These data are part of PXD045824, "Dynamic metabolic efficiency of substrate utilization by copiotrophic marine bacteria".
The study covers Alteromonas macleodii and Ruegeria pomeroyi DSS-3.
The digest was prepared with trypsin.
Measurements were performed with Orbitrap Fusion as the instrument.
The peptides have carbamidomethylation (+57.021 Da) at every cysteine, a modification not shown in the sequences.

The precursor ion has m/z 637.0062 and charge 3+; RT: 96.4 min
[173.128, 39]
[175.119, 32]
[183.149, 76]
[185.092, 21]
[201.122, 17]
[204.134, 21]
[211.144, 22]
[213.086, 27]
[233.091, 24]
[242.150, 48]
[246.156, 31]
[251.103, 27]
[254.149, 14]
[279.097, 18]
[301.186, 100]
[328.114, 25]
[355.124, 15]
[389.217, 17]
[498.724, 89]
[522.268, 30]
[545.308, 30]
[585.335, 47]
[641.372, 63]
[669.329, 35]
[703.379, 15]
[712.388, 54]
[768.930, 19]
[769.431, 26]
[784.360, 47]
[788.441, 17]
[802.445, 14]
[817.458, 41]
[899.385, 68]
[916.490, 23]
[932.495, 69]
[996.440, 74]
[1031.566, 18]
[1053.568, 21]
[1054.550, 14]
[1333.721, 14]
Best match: SGMPIGTIVHNIEMKPGK
How sure: probable
Runners-up: none found
Modified residues: none
Precursor error: +0.3 ppm
Cleavages seen: 7 of 17
Source protein: Large ribosomal subunit protein uL2 (rplB, Q5LW59)
Position in protein: 133-150
Cleavage: one end was not made by the enzyme
Explained peaks: 204.13: y2 +GK, 301.19: y3 +P, 802.45: y7, 916.49: y8 +N, 712.39: y13++, 768.93: y14++ +I, 817.46: y15++ +P, 545.31: y15+++, 703.38: y13-H2O++, 769.43: y14++ isotope